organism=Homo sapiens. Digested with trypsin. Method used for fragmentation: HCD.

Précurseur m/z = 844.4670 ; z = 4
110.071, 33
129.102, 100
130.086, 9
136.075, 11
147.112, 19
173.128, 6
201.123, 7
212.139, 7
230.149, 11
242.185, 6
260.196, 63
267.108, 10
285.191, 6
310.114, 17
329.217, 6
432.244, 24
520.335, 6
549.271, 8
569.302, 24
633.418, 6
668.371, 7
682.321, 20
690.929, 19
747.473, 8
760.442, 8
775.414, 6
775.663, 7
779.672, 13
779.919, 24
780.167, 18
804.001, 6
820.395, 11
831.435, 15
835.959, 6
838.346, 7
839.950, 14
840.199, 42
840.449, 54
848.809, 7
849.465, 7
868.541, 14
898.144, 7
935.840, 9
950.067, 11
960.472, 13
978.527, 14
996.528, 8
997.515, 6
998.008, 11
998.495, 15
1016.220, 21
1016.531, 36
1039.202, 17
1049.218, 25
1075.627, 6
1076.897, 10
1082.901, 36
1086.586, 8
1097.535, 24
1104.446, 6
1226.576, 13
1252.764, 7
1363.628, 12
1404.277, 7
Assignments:
  147.112 y1 +K
  260.196 y2 +I
  432.244 y4 +GD
  569.302 y5 +H
  668.371 y6 +V
  831.435 y7 +Y
  960.472 y8 +E
  1097.535 y9 +H
  549.271 y9++
  1226.576 y10 +E
  1363.628 y11 +H
  682.321 y11++
  820.395 y13++ +YI
  998.008 y16++ +ILE
  898.144 y22+++
  935.840 y23+++ +L
  978.527 y24+++ +Q
  1016.220 y25+++ +L
  230.149 b2 +KT
  329.217 b3 +V
  520.335 b9++
  633.418 b11++ +IL
  690.929 b12++ +D
  747.473 b13++ +I
  868.541 b15++ +LE
  950.067 b16++ +Y
  848.809 b21+++
  129.102 y1-H2O
  130.086 y1-NH3
  242.185 y2-H2O
  212.139 b2-H2O
  173.128 int. TV-CO
  201.123 int. TV
  267.108 int. HE
  310.114 int. HGD
  110.071 imm H
  136.075 imm Y
Peptide candidates:
#1 KTVLQLSLRILDILEYIHEHEYVHGDIK (0.99)
Elemental formula: C155H248N40O44
Theoretical neutral mass: 3373.8398 Da
Explained intensity: 60%
Cleavages seen: 21 of 27
Protein match: Serine/threonine-protein kinase VRK1 (VRK1, Q99986)
Residues: 152-179
Taxon: Homo sapiens
Residues whose order the peaks leave open: K1-T2, S7-R9, L14-E15, G25-D26